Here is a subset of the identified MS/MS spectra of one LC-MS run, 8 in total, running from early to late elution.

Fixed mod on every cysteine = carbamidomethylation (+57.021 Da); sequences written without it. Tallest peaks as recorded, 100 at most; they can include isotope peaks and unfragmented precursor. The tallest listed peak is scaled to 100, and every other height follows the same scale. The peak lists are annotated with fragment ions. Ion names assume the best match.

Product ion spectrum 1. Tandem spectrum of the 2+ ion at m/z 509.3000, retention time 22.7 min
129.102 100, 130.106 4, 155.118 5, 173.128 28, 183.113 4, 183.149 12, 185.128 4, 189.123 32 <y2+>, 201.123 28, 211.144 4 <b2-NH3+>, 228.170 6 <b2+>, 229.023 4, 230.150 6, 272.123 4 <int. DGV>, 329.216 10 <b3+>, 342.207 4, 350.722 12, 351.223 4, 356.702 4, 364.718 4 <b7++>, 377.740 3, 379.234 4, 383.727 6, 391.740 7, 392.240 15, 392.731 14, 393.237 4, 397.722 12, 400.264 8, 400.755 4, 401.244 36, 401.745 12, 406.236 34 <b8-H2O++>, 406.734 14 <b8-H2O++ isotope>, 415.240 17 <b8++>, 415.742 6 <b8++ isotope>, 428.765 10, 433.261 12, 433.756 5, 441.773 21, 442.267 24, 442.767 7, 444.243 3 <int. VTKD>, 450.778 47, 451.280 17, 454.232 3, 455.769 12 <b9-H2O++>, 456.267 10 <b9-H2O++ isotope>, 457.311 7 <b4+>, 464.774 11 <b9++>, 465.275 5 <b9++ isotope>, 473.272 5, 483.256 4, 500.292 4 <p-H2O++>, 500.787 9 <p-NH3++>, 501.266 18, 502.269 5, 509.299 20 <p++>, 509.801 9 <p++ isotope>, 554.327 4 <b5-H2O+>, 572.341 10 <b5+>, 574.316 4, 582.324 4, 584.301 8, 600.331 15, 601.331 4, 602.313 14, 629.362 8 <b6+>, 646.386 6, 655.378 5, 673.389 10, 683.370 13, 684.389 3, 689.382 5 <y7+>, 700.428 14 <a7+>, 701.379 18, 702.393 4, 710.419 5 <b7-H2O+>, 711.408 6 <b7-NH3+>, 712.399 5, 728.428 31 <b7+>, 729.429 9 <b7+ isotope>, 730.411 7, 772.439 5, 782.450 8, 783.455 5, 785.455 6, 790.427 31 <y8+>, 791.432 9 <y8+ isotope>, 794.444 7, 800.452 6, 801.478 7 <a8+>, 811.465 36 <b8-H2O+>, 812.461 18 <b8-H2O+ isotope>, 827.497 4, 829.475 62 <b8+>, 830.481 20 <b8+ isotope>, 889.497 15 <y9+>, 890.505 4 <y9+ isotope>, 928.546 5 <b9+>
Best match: KVTKDGVTVA (99%)
Mods: none
Explained intensity: 43%
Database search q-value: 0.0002
Observed mass: 1016.585 Da
Residues the ladder does not order: none

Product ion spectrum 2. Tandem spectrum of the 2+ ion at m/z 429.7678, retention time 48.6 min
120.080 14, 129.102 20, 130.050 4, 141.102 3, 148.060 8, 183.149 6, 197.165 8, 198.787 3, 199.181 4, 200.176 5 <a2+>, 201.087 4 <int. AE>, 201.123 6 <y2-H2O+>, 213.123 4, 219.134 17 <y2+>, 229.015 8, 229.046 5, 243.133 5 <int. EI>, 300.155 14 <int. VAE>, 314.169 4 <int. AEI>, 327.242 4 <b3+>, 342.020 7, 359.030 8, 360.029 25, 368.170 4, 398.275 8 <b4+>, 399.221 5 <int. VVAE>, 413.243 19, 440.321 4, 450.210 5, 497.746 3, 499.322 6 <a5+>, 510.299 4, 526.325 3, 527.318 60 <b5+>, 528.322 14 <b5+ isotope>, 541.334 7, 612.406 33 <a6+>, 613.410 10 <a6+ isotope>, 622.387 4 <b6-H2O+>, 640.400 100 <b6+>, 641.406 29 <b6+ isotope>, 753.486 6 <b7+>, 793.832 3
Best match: KVVAEILS (99%)
Mods: none
Explained intensity: 65%
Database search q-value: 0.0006
Observed mass: 857.521 Da
Residues the ladder does not order: K1-V3

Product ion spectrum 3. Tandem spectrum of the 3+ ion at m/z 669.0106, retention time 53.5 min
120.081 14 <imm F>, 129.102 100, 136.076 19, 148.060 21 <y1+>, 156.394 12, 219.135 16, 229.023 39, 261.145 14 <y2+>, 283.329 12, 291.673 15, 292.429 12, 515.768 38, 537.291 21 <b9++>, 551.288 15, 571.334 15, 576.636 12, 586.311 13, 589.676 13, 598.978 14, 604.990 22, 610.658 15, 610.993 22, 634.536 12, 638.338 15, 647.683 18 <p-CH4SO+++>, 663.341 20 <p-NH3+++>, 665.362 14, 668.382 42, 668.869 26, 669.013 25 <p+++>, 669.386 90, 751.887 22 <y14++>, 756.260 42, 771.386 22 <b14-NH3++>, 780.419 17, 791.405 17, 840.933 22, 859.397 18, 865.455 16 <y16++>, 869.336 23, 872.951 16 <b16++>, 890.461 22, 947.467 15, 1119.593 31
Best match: KM[+15.9949]NIPFRIGNAKGDDALE (90%)
Mods: oxidation on M2
Explained intensity: 20%
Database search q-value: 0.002
Observed mass: 2004.010 Da
Residues the ladder does not order: K1-M2, N3-I4, P5-G9, N10-A16

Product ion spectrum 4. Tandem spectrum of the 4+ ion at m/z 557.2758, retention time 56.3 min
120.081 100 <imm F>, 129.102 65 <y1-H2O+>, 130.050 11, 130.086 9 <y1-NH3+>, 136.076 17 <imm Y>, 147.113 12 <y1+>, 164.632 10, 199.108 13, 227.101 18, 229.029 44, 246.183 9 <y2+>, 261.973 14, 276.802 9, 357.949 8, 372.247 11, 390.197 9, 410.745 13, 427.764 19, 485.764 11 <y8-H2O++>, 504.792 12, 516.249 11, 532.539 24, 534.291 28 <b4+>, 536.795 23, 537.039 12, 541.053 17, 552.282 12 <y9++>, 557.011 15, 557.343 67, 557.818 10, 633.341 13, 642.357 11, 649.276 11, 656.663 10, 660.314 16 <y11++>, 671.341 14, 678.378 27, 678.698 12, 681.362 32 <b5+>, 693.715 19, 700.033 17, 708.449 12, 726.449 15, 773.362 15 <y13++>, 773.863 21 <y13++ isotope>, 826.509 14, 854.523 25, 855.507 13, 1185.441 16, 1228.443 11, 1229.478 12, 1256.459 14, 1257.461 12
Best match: KIYEFPETDDEEENKLVK (90%)
Mods: none
Explained intensity: 35%
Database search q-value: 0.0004
Observed mass: 2225.074 Da
Residues the ladder does not order: K1-E4, P6-E7, T8-D9, D10-L16

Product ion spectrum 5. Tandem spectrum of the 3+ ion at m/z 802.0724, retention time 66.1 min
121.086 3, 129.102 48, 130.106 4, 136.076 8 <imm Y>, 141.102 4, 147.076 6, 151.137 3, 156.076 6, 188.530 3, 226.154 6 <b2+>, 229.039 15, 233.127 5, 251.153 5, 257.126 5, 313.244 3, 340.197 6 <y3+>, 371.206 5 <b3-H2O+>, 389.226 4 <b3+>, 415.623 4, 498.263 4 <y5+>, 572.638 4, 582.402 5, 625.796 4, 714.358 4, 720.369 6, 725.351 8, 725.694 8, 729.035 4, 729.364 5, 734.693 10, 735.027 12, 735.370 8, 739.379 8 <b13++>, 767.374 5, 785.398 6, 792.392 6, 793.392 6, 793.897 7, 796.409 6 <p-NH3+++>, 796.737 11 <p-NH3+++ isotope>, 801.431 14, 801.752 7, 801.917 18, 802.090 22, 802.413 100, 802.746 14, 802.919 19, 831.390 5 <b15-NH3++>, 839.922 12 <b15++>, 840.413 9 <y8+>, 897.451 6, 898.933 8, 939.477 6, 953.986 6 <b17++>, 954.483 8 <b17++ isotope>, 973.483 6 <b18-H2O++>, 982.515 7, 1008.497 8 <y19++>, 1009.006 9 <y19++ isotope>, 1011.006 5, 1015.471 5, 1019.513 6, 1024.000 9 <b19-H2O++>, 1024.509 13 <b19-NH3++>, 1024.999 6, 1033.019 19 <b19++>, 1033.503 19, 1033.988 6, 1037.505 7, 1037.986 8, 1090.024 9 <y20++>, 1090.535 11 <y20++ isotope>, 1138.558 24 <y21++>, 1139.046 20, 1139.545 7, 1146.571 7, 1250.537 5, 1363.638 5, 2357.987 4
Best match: KPYSSGGPRVWYVSNIDGTHIA (90%)
Mods: none
Explained intensity: 27%
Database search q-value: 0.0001
Observed mass: 2403.195 Da
Residues the ladder does not order: S4-V13, I16-D17, G18-T19, H20-A22

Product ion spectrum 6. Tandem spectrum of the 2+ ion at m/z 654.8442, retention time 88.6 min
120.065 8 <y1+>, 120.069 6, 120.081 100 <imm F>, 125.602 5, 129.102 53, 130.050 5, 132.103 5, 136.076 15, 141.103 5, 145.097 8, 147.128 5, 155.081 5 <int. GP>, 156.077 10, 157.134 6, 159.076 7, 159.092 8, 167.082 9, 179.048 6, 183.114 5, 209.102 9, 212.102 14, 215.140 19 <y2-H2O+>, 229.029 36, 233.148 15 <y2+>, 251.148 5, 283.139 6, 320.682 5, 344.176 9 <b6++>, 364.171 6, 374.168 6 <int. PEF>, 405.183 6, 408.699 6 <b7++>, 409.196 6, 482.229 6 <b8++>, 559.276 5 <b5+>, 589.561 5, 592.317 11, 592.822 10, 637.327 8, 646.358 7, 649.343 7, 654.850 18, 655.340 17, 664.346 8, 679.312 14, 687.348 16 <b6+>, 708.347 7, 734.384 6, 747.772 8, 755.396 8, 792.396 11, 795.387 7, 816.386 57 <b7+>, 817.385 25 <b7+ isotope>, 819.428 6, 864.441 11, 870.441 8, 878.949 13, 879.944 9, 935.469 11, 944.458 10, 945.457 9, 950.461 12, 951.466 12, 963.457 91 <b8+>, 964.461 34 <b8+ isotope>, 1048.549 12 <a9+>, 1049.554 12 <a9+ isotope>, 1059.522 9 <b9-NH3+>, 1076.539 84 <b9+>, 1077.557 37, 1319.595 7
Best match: KGPEFQEFLLT (99%)
Mods: none
Explained intensity: 49%
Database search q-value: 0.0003
Observed mass: 1307.674 Da
Residues the ladder does not order: K1-F5

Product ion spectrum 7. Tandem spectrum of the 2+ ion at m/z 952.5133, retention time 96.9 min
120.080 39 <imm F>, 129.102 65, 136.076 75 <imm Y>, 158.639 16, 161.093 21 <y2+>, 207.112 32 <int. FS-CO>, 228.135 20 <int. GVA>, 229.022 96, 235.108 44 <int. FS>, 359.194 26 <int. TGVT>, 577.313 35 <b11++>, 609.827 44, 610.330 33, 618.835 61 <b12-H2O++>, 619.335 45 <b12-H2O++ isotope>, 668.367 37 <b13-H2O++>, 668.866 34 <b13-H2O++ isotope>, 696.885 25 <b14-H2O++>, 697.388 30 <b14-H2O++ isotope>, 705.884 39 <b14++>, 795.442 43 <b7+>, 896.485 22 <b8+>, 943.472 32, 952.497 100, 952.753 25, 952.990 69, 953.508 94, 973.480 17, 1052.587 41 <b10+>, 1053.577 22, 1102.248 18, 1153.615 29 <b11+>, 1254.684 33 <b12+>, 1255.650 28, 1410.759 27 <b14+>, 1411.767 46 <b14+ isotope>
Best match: KGFSYLVTGVTTVGVAYAA (90%)
Mods: none
Explained intensity: 55%
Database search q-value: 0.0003
Observed mass: 1903.012 Da
Residues the ladder does not order: K1-V7, G9-V10, V13-G14, V15-Y17

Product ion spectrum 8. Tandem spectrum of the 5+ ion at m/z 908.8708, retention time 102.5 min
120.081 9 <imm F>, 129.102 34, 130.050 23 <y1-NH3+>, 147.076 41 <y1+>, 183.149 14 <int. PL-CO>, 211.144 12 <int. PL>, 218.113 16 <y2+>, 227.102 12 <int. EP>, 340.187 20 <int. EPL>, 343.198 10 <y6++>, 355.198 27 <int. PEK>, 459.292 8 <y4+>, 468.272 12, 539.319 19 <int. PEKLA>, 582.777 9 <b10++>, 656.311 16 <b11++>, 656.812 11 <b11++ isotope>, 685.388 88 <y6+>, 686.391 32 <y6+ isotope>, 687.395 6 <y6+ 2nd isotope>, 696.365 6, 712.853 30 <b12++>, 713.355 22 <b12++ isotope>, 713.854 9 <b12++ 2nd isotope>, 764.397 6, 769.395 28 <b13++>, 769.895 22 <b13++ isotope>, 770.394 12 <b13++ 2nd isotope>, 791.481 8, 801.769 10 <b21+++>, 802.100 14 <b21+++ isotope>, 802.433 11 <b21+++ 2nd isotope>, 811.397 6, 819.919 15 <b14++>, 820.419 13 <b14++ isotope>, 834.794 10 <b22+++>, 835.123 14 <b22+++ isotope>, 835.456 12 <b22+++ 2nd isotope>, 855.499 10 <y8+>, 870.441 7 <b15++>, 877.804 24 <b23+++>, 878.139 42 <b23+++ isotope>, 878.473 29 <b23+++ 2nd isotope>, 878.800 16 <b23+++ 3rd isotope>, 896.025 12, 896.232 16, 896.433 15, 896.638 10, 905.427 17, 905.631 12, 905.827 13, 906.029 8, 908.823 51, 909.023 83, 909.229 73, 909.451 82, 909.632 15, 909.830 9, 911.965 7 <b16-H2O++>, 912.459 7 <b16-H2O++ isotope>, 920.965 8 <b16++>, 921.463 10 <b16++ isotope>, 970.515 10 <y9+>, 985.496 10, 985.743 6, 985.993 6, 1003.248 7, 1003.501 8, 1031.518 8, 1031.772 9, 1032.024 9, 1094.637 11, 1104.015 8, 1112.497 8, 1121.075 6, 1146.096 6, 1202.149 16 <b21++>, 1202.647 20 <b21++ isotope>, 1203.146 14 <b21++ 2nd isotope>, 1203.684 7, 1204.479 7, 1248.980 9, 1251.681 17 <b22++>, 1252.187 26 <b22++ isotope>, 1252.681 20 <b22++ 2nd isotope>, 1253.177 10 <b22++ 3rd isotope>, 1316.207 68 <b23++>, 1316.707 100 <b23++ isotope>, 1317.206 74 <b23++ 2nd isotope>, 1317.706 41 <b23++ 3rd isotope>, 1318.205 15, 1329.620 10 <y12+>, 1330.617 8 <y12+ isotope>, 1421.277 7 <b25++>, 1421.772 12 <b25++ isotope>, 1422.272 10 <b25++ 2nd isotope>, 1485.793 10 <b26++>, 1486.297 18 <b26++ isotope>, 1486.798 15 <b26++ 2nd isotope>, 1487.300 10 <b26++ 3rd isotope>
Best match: KAFERCSEGVFLLTTTPRPVIVEPLEQLDDEDGLPEKLAQ (99%)
Mods: only the fixed ones
Explained intensity: 67%
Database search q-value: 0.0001
Observed mass: 4539.318 Da
Residues the ladder does not order: K1-V10, P17-I21, P24-L25, Q27-L28, D29-E31, G33-L34, P35-E36, K37-L38

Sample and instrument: Derived from Homo sapiens. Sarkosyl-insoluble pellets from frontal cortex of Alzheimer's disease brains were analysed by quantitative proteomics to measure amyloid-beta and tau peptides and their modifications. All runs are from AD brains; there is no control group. Digestion protease: Lys-N. Instrument used: Orbitrap Eclipse. Fragmentation used: HCD.